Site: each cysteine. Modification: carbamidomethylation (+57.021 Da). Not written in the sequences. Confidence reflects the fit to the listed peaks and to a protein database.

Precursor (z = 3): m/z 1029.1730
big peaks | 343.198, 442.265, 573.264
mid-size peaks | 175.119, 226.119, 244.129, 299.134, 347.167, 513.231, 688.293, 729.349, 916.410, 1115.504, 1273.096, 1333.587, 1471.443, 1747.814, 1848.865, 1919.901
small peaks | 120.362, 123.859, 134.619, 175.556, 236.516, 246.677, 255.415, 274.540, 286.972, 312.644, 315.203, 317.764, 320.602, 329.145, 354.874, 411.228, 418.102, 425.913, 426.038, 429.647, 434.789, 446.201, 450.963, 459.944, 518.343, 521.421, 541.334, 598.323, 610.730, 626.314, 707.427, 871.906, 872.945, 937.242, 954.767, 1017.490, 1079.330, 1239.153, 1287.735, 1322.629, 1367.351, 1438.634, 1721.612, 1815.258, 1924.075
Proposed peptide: (carb)-SLVVVPSNVDIATTEALSMAQEVDPEGDR (very strong)
Mods: carbamylation on the N-terminus
Elemental formula: C129H213N35O50S
Share of listed intensity explained: 64%
Protein match: Interferon-induced GTP-binding protein Mx1 (MX1, P20591)
Fragment matches: y1 (175.119); y3 (347.167); y5 (573.264); y6 (688.293); y8 (916.410); y10 (1115.504); y12 (1333.587); y16 (1747.814); y17 (1848.865); y18 (1919.901); y24++ (1273.096); y25++ (1322.629); b2 (244.129); b3 (343.198); b4 (442.265); b5 (541.334); b2-H2O (226.119); a3 (315.203); internal PSN (299.134); internal NVD (329.145); internal PSNVD (513.231); internal PSNVDI (626.314)

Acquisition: Origin (species): Homo sapiens. Sample conditions: clinical group: histologically normal; time: adult; material: monocytes; extract: basic reversed-phase peptide fractionation; method: basic reversed-phase fractionation, LTQ Orbitrap Elite; fraction: 13. Method used for fragmentation: HCD.